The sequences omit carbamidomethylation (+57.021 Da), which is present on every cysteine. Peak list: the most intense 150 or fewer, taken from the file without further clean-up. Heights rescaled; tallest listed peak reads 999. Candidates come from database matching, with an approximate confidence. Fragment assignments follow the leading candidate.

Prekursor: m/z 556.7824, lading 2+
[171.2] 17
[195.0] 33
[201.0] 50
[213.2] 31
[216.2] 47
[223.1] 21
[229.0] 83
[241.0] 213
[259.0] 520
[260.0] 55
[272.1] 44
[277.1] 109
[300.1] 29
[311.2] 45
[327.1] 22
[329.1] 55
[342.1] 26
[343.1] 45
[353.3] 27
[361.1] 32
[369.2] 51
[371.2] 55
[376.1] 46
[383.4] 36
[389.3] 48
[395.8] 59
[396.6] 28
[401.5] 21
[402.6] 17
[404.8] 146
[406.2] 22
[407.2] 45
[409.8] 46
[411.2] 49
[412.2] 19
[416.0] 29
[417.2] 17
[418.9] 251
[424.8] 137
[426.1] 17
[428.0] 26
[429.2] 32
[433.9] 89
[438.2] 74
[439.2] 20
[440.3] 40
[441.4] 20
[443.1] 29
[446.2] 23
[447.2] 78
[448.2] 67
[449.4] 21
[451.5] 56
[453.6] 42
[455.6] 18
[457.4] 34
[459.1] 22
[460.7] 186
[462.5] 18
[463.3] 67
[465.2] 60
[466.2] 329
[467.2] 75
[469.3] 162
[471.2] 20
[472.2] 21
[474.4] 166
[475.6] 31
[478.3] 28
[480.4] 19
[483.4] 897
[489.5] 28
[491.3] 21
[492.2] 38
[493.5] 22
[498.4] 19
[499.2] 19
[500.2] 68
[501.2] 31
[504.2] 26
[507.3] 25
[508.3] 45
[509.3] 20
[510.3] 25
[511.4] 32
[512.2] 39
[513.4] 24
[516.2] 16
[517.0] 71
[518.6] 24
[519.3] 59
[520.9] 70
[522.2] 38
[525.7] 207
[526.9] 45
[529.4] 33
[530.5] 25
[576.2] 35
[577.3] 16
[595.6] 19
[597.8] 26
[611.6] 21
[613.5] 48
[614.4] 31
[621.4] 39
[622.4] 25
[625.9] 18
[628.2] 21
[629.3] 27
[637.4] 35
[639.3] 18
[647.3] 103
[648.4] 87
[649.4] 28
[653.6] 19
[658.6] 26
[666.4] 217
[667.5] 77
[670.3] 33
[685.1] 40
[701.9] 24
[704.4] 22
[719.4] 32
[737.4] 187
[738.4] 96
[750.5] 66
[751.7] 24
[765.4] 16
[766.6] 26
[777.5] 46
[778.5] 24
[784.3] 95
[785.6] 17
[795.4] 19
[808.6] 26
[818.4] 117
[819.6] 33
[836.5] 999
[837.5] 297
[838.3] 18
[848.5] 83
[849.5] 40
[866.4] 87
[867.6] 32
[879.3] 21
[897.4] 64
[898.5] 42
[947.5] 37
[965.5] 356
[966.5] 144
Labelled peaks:
216.2  b2
277.1  y2
311.2  b3-H2O
329.1  b3
376.1  y3
418.9  b8 2+
429.2  y4-H2O
438.2  a4
447.2  y4
466.2  b4
467.2  b4 isotope
483.4  b9 2+
519.3  b5-H2O
576.2  y5
577.3  y5 isotope
629.3  y6-H2O
647.3  y6
666.4  b6
667.5  b6 isotope
719.4  b7-H2O
737.4  b7
738.4  b7 isotope
784.3  y7
818.4  b8-H2O
836.5  b8
837.5  b8 isotope
897.4  y8
898.5  y8 isotope
947.5  b9-H2O
965.5  b9
966.5  b9 isotope
Match: SKIHAEAVEE (0.99)
Formula: C47H77N13O18 | Calculated monoisotopic mass: 1111.5510 Da | Matched intensity: 48% | Bond coverage: 8 of 9

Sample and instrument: The material is from Schizosaccharomyces pombe OY26. enzyme=Glu-C. The mass spectrometer used was LTQ Orbitrap Elite, with CID as the fragmentation method. The fragment scans are low resolution (about ±0.5 m/z).